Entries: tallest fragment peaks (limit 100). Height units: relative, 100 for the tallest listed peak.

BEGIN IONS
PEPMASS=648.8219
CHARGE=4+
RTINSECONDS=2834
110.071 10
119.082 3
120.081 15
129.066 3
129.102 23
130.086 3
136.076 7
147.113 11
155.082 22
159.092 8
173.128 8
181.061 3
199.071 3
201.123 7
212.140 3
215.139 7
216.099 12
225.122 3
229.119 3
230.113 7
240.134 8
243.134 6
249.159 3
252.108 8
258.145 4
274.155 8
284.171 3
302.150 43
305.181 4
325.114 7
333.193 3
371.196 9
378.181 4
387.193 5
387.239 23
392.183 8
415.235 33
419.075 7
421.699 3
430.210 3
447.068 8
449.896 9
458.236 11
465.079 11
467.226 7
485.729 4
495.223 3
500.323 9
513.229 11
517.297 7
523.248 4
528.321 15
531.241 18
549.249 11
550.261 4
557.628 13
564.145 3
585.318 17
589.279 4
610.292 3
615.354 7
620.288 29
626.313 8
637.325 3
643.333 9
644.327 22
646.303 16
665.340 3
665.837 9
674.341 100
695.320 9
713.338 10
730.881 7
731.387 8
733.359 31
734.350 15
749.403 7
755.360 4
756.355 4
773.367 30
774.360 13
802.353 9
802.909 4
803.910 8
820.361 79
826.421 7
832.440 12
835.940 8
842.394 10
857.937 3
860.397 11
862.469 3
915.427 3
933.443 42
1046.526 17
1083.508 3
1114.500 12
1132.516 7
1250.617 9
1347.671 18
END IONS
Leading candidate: DGTKEIESQGSIPGFLISSGMSSHK, probability 99%
Mods: none
Precursor mass error: +1.8 ppm
Cleavages seen: 18 of 24
Protein: Transcription initiation factor TFIID subunit 7-like (TAF7L, Q5H9L4)
Protein positions: 286-310
Protein's organism: Homo sapiens
Order not fixed by the main ion series: G2-E5, G14-F15
Explained peaks:
ion	m/z
Imm-H	110.071
Imm-F	120.081
y(1)-H2O	129.102
y(1)-NH3	130.086
y(1)	147.113
internal PG	155.082
internal SI-CO	173.128
internal SI	201.123
internal EI-CO	215.139
internal SQ	216.099
internal EI-H2O	225.122
internal KE-H2O	240.134
internal EI	243.134
internal KE	258.145
y(2)	284.171
internal PGF	302.150
b(7)-H2O++	378.181
internal IPGF	415.235
b(8)-H2O++	421.699
y(13)+++	449.896
y(4)	458.236
y(9)++	467.226
b(9)-H2O++	485.729
b(5)-H2O	513.229
b(10)++	523.248
internal PGFLI	528.321
b(5)	531.241
y(5)	589.279
internal PGFLIS	615.354
b(6)-H2O	626.313
b(6)	644.327
y(6)	646.303
y(13)-H2O++	665.340
y(13)++	674.341
y(14)++	730.881
y(14)++ isotope	731.387
b(7)-H2O	755.360
b(7)	773.367
y(8)-H2O	802.353
y(16)++	802.909
y(8)	820.361
y(24)+++	826.421
b(8)-H2O	842.394
y(17)-H2O++	857.937
b(8)	860.397
y(9)-H2O	915.427
y(9)	933.443
y(10)	1046.526
b(11)-H2O	1114.500
b(11)	1132.516
y(12)	1250.617
y(13)	1347.671

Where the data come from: The sample was prepared from Homo sapiens. Fragmentation | HCD.